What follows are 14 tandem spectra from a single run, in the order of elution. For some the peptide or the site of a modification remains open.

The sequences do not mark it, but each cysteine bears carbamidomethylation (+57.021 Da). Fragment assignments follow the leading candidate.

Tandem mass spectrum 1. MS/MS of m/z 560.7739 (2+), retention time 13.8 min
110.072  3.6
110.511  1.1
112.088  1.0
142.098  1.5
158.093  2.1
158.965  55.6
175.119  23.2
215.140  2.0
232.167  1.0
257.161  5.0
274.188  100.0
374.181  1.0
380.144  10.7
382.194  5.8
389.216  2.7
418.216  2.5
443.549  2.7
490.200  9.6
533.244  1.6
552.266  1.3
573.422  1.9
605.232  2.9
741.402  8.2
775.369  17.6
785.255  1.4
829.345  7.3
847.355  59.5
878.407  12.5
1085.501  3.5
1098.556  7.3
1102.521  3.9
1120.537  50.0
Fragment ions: [(175.119, "y_1 +R"), (274.188, "y_2 +V"), (389.216, "y_3 +D"), (741.402, "y_6 +HSK"), (878.407, "y_7 +D[Cation:Na]"), (380.144, "b_3 +LED[Cation:Na]"), (847.355, "b_7"), (158.093, "y_1-NH3"), (257.161, "y_2-NH3"), (829.345, "b_7-H2O"), (215.140, "a_2"), (1120.537, "precursor"), (490.200, "internal D[Cation:Na]HSK"), (110.072, "Imm-H"), (112.088, "Imm-R-NH3")]
Rank 1: LEDHSKDVR and a sodium ion in place of a proton (+21.982 Da), position not fixed by the fragments (prob. 90%)
Protein match: Pyruvate, phosphate dikinase (HMPREF9195_01616, A0AA87NSD1)
Precursor neutral mass: 1119.533 Da

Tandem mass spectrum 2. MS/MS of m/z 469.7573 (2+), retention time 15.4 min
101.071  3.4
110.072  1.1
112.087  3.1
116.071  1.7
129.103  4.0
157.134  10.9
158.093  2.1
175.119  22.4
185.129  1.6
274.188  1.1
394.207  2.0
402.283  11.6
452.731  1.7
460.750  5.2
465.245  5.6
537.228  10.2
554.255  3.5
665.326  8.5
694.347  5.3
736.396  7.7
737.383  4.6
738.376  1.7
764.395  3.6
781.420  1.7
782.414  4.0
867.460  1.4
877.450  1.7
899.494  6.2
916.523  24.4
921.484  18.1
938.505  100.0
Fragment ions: [(175.119, "y_1 +R"), (274.188, "y_2 +V"), (402.283, "y_3 +K"), (867.460, "y_7"), (185.129, "b_2 +AL"), (537.228, "b_5 +QSD[Cation:Na]"), (665.326, "b_6 +K"), (764.395, "b_7 +V"), (158.093, "y_1-NH3"), (157.134, "a_2"), (736.396, "a_7"), (460.750, "precursor-H2O++"), (938.505, "precursor"), (101.071, "Imm-Q"), (112.087, "Imm-R-NH3")]
Rank 1: ALQSDKVR with a sodium ion in place of a proton (+21.982 Da) (unlocalised) (prob. 90%)
Protein match: Lipoprotein (HMPREF9195_02372, A0AA87NN64)
Precursor neutral mass: 937.500 Da

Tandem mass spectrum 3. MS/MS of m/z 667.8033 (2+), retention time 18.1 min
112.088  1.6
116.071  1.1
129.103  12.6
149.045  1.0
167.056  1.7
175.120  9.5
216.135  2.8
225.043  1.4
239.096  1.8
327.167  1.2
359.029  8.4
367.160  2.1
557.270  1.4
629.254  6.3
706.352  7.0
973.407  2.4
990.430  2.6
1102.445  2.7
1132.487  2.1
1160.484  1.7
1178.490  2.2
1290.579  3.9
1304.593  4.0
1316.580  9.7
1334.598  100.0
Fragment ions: [(175.120, "y_1 +R"), (706.352, "y_7"), (990.430, "y_9 +FD[Cation:Na]"), (216.135, "b_2 +SK"), (629.254, "b_5 +EFD[Cation:Na]"), (1160.484, "b_11"), (973.407, "y_9-NH3"), (1102.445, "y_10-NH3"), (327.167, "b_3-H2O"), (1132.487, "a_11"), (1334.598, "precursor"), (112.088, "Imm-R-NH3")]
Rank 1: SKEFDASSGTQR + a sodium ion in place of a proton (+21.982 Da) (site open) (prob. 40%)
Precursor neutral mass: 1333.592 Da

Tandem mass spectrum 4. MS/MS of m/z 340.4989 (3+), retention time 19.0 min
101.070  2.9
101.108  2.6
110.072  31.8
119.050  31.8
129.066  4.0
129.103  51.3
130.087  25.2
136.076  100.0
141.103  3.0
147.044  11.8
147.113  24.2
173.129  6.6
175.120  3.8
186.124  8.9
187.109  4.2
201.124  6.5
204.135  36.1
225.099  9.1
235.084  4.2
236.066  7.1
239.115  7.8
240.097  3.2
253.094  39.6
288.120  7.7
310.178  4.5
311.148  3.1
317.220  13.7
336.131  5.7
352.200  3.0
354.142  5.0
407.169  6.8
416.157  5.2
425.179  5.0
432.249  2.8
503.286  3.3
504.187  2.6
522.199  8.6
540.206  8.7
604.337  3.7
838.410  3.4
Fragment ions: [(147.113, "y_1 +K"), (204.135, "y_2 +G"), (317.220, "y_3 +I"), (432.249, "y_4 +D"), (503.286, "y_5 +A"), (604.337, "y_6 +T"), (416.157, "b_3 +YN[Deamidated]H"), (129.103, "y_1-H2O"), (130.087, "y_1-NH3"), (186.124, "y_2-H2O"), (187.109, "y_2-NH3"), (838.410, "y_8-H2O"), (225.099, "internal N[Deamidated]H-CO"), (239.115, "internal HT"), (253.094, "internal N[Deamidated]H"), (288.120, "internal TAD"), (336.131, "internal N[Deamidated]HT-H2O"), (354.142, "internal N[Deamidated]HT"), (425.179, "internal N[Deamidated]HTA"), (101.108, "Imm-K"), (110.072, "Imm-H"), (136.076, "Imm-Y")]
Rank 1: YN[Deamidated]HTADIGK (prob. 98%)
Share of listed intensity explained: 76%
Bond coverage: 6 of 8
Protein match: exo-alpha-sialidase (HMPREF9195_01908, A0AA87TG14)
Precursor neutral mass: 1018.475 Da
Residues whose order the peaks leave open: Y1-H3

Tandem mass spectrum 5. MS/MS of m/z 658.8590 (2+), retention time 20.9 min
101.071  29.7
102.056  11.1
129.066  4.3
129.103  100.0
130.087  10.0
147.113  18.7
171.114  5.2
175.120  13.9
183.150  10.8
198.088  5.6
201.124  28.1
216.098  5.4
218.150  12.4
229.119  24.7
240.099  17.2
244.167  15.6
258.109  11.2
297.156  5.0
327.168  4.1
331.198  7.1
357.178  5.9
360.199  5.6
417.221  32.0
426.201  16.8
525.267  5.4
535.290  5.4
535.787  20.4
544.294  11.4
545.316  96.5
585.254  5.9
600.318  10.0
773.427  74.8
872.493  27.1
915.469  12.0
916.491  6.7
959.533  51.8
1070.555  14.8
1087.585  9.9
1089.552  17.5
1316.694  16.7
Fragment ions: [(175.120, "y_1 +R"), (360.199, "y_4 +GAG"), (417.221, "y_5 +G"), (545.316, "y_6 +K"), (773.427, "y_8 +ID"), (872.493, "y_9 +V"), (959.533, "y_10 +S"), (1087.585, "y_11 +Q"), (544.294, "y_11++"), (229.119, "b_2 +VE"), (357.178, "b_3 +Q"), (1070.555, "y_11-NH3"), (535.290, "y_11-H2O++"), (535.787, "y_11-NH3++"), (426.201, "b_4-H2O"), (525.267, "b_5-H2O"), (201.124, "a_2"), (129.066, "internal GA"), (198.088, "internal QS-H2O"), (216.098, "internal QS"), (240.099, "internal EQ-H2O"), (258.109, "internal EQ"), (101.071, "Imm-Q"), (102.056, "Imm-E")]
Rank 1: VEQSVIDKGGAGR isolated at M+1 (prob. 99%)
Share of listed intensity explained: 67%
Bond coverage: 8 of 12
Protein match: DUF3798 domain-containing protein (HMPREF9195_00036, A0AA87NW78)
Precursor neutral mass: 1315.703 Da (M+1 peak)
Residues whose order the peaks leave open: V1-E2, I6-D7, G10-G12

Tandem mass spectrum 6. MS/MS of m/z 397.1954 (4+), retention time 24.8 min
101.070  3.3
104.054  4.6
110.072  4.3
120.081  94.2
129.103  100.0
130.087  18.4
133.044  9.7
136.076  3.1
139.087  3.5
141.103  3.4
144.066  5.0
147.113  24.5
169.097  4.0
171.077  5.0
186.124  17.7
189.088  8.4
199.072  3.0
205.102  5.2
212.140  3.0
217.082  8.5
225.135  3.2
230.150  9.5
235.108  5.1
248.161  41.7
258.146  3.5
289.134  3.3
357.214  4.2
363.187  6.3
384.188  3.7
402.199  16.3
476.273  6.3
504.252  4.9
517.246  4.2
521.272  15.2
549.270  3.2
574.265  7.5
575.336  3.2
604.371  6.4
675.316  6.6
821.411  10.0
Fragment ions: [(147.113, "y_1 +K"), (248.161, "y_2 +T"), (363.187, "y_3 +D"), (476.273, "y_4 +L"), (604.371, "y_5 +K"), (821.411, "y_7 +GC"), (186.124, "b_2 +GK"), (402.199, "b_4 +TD"), (549.270, "b_5 +F"), (129.103, "y_1-H2O"), (130.087, "y_1-NH3"), (230.150, "y_2-H2O"), (169.097, "b_2-NH3"), (384.188, "b_4-H2O"), (521.272, "a_5"), (189.088, "internal TD-CO"), (199.072, "internal TD-H2O"), (217.082, "internal TD"), (289.134, "internal CK"), (357.214, "internal KLD"), (517.246, "internal CKLD"), (120.081, "Imm-F"), (133.044, "Imm-C(cam)")]
Rank 1: GKTDFDTGCKLDTK (prob. 75%)
Precursor neutral mass: 1584.752 Da

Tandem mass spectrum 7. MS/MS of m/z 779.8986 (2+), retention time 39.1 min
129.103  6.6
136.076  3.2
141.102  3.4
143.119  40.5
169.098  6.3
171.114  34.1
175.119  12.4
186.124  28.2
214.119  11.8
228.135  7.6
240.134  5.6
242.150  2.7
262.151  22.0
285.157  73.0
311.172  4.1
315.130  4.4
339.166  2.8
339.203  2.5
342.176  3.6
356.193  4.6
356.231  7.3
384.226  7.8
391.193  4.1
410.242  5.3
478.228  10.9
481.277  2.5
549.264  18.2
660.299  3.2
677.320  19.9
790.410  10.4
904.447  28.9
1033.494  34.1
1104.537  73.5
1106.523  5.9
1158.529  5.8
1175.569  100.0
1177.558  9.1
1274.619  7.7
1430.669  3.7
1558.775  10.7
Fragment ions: [(175.119, "y_1 +R"), (262.151, "y_2 +S"), (391.193, "y_3 +E"), (478.228, "y_4 +S"), (549.264, "y_5 +A"), (677.320, "y_6 +Q"), (790.410, "y_7 +L"), (904.447, "y_8 +N"), (1033.494, "y_9 +E"), (1104.537, "y_10 +A"), (1175.569, "y_11 +A"), (171.114, "b_2 +GI"), (285.157, "b_3 +N"), (384.226, "b_4 +V"), (660.299, "y_6-NH3"), (1158.529, "y_11-NH3"), (143.119, "a_2"), (356.231, "a_4"), (186.124, "internal NV-CO"), (214.119, "internal NV"), (228.135, "internal IN"), (242.150, "internal LQ"), (315.130, "internal AEN"), (356.193, "internal NLQ")]
Rank 1: GINVAAENLQASESR (prob. 99%)
Share of listed intensity explained: 87%
Bond coverage: 13 of 14
Protein match: Flagellin (HMPREF9195_01236, A0AA87NQR5)
Precursor neutral mass: 1557.783 Da
Residues whose order the peaks leave open: G1-I2

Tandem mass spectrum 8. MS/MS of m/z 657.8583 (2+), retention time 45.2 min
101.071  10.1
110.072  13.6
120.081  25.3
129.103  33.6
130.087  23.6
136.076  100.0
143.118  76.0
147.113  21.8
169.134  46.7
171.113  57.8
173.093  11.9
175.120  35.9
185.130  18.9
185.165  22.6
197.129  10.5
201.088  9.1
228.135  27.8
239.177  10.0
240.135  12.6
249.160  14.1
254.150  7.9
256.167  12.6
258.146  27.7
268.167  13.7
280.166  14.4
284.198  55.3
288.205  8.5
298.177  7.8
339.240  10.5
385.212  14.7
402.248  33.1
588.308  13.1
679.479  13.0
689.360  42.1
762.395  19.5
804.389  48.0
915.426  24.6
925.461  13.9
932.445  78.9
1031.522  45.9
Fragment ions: [(175.120, "y_1 +R"), (288.205, "y_2 +I"), (402.248, "y_3 +N"), (588.308, "y_5 +AN[Deamidated]"), (689.360, "y_6 +T"), (804.389, "y_7 +D"), (932.445, "y_8 +Q"), (1031.522, "y_9 +V"), (171.113, "b_2 +GL"), (284.198, "b_3 +L"), (915.426, "y_8-NH3"), (143.118, "a_2"), (173.093, "internal TA"), (228.135, "internal VQ"), (101.071, "Imm-Q")]
Rank 1: GLLVQDTAN[Deamidated]NIR (prob. 95%)
Share of listed intensity explained: 52%
Bond coverage: 9 of 11
Protein match: P83100 family protein (HMPREF9195_00864, A0AA87NV34)
Precursor neutral mass: 1313.702 Da
Residues whose order the peaks leave open: G1-L2, A8-N9

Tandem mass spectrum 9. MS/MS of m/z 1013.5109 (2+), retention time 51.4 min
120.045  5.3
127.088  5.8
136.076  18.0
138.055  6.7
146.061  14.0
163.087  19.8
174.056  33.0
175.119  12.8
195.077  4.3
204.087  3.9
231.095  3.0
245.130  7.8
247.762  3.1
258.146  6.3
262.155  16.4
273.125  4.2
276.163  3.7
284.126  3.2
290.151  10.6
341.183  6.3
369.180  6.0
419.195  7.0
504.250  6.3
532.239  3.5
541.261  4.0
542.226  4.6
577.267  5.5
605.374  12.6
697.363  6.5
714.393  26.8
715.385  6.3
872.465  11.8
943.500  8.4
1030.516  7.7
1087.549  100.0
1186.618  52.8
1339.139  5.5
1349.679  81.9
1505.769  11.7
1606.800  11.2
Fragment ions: [(175.119, "y_1 +R"), (577.267, "y_5"), (231.095, "b_2 +TE"), (532.239, "b_5 +AMV"), (872.465, "b_8 +LRA"), (943.500, "b_9 +A"), (284.126, "b_3-H2O")]
Rank 1: TEAMVLRAAFRDSDMVGR isolated at M+1 (prob. 85%)
Share of listed intensity explained: 8%
Bond coverage: 6 of 17
Protein match: Diguanylate cyclase (GGDEF) domain-containing protein (SAMN04487977_10781, A0A1H9HNF6)
Precursor neutral mass: 2025.007 Da (M+1 peak)
Residues whose order the peaks leave open: T1-E2, A3-V5, L6-A8, F10-S13, D14-G17

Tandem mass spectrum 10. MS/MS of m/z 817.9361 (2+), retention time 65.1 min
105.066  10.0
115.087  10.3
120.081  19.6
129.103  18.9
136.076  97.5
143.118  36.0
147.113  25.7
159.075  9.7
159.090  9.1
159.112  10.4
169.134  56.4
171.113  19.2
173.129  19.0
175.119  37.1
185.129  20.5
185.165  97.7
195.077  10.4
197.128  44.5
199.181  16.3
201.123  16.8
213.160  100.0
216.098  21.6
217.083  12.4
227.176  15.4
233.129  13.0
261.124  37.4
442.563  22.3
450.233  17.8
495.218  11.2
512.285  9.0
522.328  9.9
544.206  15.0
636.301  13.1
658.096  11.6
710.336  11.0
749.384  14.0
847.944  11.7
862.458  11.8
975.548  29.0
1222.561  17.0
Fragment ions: [(175.119, "y_1 +R"), (450.233, "y_4 +STS"), (636.301, "y_6 +AD"), (749.384, "y_7 +L"), (862.458, "y_8 +L"), (975.548, "y_9 +L"), (544.206, "b_5-NH3")]
Rank 1: QM[Oxidation]GLDVLLLADSTSR (prob. 60%)
Precursor neutral mass: 1633.858 Da

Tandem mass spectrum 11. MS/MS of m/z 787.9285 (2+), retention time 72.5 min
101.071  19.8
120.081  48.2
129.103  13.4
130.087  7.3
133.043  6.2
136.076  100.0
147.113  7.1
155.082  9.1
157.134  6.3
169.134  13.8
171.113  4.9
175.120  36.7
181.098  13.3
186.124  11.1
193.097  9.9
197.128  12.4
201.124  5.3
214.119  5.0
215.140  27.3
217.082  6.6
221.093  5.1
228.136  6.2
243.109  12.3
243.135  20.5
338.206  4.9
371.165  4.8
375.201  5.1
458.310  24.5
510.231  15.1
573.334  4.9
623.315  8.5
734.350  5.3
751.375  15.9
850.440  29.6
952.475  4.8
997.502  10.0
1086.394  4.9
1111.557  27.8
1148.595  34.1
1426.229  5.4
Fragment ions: [(175.120, "y_1 +R"), (510.231, "y_4 +GYD"), (623.315, "y_5 +L"), (751.375, "y_6 +Q"), (850.440, "y_7 +V"), (997.502, "y_8 +F"), (1111.557, "y_9 +N"), (171.113, "b_2 +LG"), (734.350, "y_6-NH3"), (193.097, "internal GY-CO"), (221.093, "internal GY"), (228.136, "internal VQ"), (375.201, "internal FVQ"), (101.071, "Imm-Q"), (120.081, "Imm-F"), (136.076, "Imm-Y")]
Rank 1: LGYKNFVQLGYDR isolated at M+2 (prob. 90%)
Share of listed intensity explained: 57%
Bond coverage: 8 of 12
Precursor neutral mass: 1573.842 Da (M+2 peak)
Residues whose order the peaks leave open: L1-G2, Y3-K4, G10-D12

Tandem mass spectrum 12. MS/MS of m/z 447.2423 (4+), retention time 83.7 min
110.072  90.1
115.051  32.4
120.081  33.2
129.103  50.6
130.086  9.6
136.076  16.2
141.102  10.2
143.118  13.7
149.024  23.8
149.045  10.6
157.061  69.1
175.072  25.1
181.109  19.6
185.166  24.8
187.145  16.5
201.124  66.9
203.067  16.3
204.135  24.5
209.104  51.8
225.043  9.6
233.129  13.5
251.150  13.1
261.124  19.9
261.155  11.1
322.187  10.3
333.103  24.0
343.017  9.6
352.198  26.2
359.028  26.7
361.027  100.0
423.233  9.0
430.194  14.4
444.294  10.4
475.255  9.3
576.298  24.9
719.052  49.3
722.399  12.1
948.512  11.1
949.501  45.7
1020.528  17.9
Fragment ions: [(204.135, "y_2 +GK"), (576.298, "y_5 +KEN[Deamidated]"), (949.501, "y_8 +PYI"), (475.255, "y_8++"), (203.067, "b_2 +SD"), (129.103, "y_1-H2O"), (130.086, "y_1-NH3"), (430.194, "y_4-H2O"), (175.072, "a_2"), (322.187, "internal LHA"), (352.198, "internal TLH"), (110.072, "Imm-H"), (136.076, "Imm-Y")]
Rank 1: SDIVTLHAPYIKEN[Deamidated]GK (prob. 85%)
Share of listed intensity explained: 34%
Bond coverage: 4 of 15
Protein match: D-lactate dehydrogenase (HMPREF9195_01426, A0AA87NM46)
Precursor neutral mass: 1784.940 Da
Residues whose order the peaks leave open: S1-D2, I3-A8, P9-I11, K12-N14, G15-K16

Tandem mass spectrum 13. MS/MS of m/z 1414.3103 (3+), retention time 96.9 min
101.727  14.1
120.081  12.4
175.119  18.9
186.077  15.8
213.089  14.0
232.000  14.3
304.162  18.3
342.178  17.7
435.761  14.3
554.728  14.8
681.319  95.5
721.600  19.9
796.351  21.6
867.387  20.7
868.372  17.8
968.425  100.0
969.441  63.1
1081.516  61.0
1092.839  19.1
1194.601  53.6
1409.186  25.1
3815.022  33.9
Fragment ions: [(175.119, "y_1 +R"), (304.162, "y_2 +E"), (681.319, "y_5 +FTE"), (796.351, "y_6 +D"), (867.387, "y_7 +A"), (968.425, "y_8 +T"), (1081.516, "y_9 +I"), (1194.601, "y_10 +L"), (342.178, "internal LNN"), (120.081, "Imm-F")]
Rank 1: AADTESSGFFSDDDTDETIALTGDELNNILITADFTEER isolated at M+2 (prob. 60%)
Precursor neutral mass: 4239.909 Da (M+2 peak)

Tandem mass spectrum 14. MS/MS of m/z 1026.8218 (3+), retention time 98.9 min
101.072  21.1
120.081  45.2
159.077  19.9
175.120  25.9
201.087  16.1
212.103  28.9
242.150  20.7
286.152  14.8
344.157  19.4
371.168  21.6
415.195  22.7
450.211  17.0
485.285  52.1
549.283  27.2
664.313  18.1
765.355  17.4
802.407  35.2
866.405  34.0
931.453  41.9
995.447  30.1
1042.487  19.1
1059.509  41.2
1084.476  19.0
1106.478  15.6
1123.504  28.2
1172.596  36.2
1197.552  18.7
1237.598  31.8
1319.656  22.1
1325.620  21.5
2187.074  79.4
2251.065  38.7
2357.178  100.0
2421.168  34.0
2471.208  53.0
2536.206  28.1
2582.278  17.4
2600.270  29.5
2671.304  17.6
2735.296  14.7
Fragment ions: no assignments
Rank 1: unassigned
Precursor neutral mass: 3077.444 Da

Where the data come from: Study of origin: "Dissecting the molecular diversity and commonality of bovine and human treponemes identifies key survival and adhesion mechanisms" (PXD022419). Experimental condition: organism: Treponema sp. T19; material: cell pellet. The digest was prepared with trypsin. Mass spectrometer used: Q Exactive.